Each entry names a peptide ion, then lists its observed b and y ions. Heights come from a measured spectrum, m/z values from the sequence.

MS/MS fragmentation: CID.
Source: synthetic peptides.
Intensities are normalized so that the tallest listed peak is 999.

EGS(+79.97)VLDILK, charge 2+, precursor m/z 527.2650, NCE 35
187.071; 30 (b2)
244.658; 20 (y4(2+))
260.197; 430 (y2)
301.200; 10 (y5(2+))
350.734; 20 (y6(2+))
354.070; 40 (b3)
373.281; 380 (y3)
434.233; 230 (y7(2+))
453.138; 60 (b4)
462.744; 70 (y8(2+))
488.308; 999 (y4)
566.222; 50 (b5)
601.392; 929 (y5)
681.249; 160 (b6)
700.460; 90 (y6)
794.333; 310 (b7)
867.459; 30 (y7)
907.417; 290 (b8)
924.480; 70 (y8)

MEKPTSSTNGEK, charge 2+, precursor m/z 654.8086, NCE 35
261.090; 30 (b2)
389.185; 30 (b3)
460.720; 10 (y9(2+))
524.767; 370 (y10(2+))
548.267; 10 (y5)
587.286; 10 (b5)
589.288; 20 (y11(2+))
635.299; 30 (y6)
722.332; 30 (y7)
823.379; 40 (y8)
920.432; 999 (y9)
1048.527; 40 (y10)
1162.505; 30 (b11)
1177.570; 10 (y11)

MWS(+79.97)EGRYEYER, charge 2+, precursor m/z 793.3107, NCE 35
304.162; 60 (y2)
318.127; 80 (b2)
458.220; 20 (y6(2+))
467.225; 619 (y3)
485.125; 70 (b3)
486.730; 739 (y7(2+))
495.681; 30 (b7(2+))
551.252; 999 (y8(2+))
560.202; 20 (b8(2+))
596.267; 160 (y4)
614.168; 30 (b4)
634.751; 849 (y9(2+))
641.734; 30 (b9(2+))
671.190; 90 (b5)
706.255; 30 (b10(2+))
727.790; 120 (y10(2+))
759.331; 270 (y5)
827.291; 100 (b6)
915.432; 20 (y6)
972.453; 290 (y7)
990.354; 70 (b7)
1101.496; 70 (y8)
1119.396; 290 (b8)
1268.494; 70 (y9)
1282.460; 50 (b9)
1411.502; 120 (b10)

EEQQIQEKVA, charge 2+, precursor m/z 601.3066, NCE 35
189.123; 20 (y2)
259.092; 30 (b2)
317.218; 60 (y3)
387.151; 40 (b3)
446.261; 60 (y4)
472.264; 40 (y8(2+))
507.249; 410 (b8(2+))
515.210; 20 (b4)
536.785; 100 (y9(2+))
556.783; 999 (b9(2+))
574.320; 220 (y5)
628.294; 120 (b5)
687.404; 30 (y6)
756.352; 70 (b6)
815.462; 40 (y7)
885.395; 80 (b7)
943.521; 10 (y8)
1013.490; 130 (b8)

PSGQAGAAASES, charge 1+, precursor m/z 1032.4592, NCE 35
370.172; 180 (b4)
441.209; 140 (b5)
464.199; 20 (y5)
498.231; 40 (b6)
535.236; 20 (y6)
569.268; 240 (b7)
592.257; 30 (y7)
640.305; 360 (b8)
663.294; 100 (y8)
711.342; 579 (b9)
791.353; 20 (y9)
798.374; 310 (b10)
848.374; 150 (y10)
927.417; 999 (b11)
935.406; 30 (y11)

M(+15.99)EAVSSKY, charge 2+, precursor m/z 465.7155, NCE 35
182.081; 368 (y1)
277.085; 394 (b2)
292.158; 26 (y5(2+))
310.176; 184 (y2)
327.676; 53 (y6(2+))
348.122; 526 (b3)
375.179; 500 (b7(2+))
392.198; 53 (y7(2+))
397.208; 184 (y3)
447.191; 999 (b4)
484.240; 841 (y4)
534.223; 105 (b5)
583.309; 894 (y5)
621.255; 158 (b6)
654.346; 631 (y6)
749.350; 421 (b7)
783.388; 79 (y7)

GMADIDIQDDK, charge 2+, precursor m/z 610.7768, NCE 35
189.069; 91 (b2)
260.106; 65 (b3)
262.140; 78 (y2)
367.172; 13 (y6(2+))
375.133; 156 (b4)
377.167; 156 (y3)
423.714; 52 (y7(2+))
481.227; 26 (y8(2+))
488.217; 519 (b5)
505.225; 246 (y4)
516.746; 324 (y9(2+))
582.266; 234 (y10(2+))
603.244; 143 (b6)
618.309; 117 (y5)
716.328; 260 (b7)
733.336; 999 (y6)
844.387; 117 (b8)
846.420; 363 (y7)
959.414; 104 (b9)
961.447; 428 (y8)
1032.484; 532 (y9)
1074.441; 65 (b10)

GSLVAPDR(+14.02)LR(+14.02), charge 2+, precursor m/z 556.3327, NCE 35
189.135; 270 (y1)
258.145; 260 (b3)
302.219; 490 (y2)
342.711; 210 (y5(2+))
357.213; 180 (b4)
378.230; 280 (y6(2+))
428.250; 549 (b5)
462.269; 10 (b9(2+))
472.335; 999 (y3)
484.306; 170 (y8(2+))
525.303; 30 (b6)
527.822; 360 (y9(2+))
587.362; 10 (y4)
640.330; 70 (b7)
684.415; 380 (y5)
755.452; 210 (y6)
810.447; 90 (b8)
854.521; 40 (y7)
923.531; 430 (b9)

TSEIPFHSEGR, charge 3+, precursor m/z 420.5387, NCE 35
189.087; 150 (b2)
232.140; 40 (y2)
293.141; 110 (y5(2+))
318.130; 100 (b3)
361.183; 10 (y3)
366.675; 50 (y6(2+))
406.701; 110 (b7(2+))
415.201; 90 (y7(2+))
431.214; 50 (b4)
448.215; 80 (y4)
450.217; 10 (b8(2+))
471.743; 999 (y8(2+))
528.266; 70 (b5)
536.265; 979 (y9(2+))
579.781; 410 (y10(2+))
585.274; 160 (y5)
732.342; 10 (y6)
829.395; 40 (y7)

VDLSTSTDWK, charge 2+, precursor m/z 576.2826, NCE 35
215.103; 254 (b2)
328.187; 254 (b3)
333.192; 423 (y2)
369.177; 135 (y6(2+))
415.219; 186 (b4)
448.219; 119 (y3)
469.235; 305 (y8(2+))
516.266; 85 (b5)
526.748; 85 (y9(2+))
549.267; 339 (y4)
603.298; 34 (b6)
636.299; 423 (y5)
704.346; 17 (b7)
737.346; 660 (y6)
819.373; 372 (b8)
824.378; 999 (y7)
937.463; 931 (y8)
1005.452; 68 (b9)
1052.490; 152 (y9)

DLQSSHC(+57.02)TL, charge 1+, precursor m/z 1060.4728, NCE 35
357.177; 20 (b3)
393.180; 30 (y3)
444.209; 20 (b4)
530.239; 280 (y4)
531.241; 30 (b5)
617.271; 140 (y5)
668.300; 410 (b6)
704.303; 270 (y6)
828.331; 999 (b7)
832.362; 100 (y7)
929.378; 739 (b8)
945.446; 400 (y8)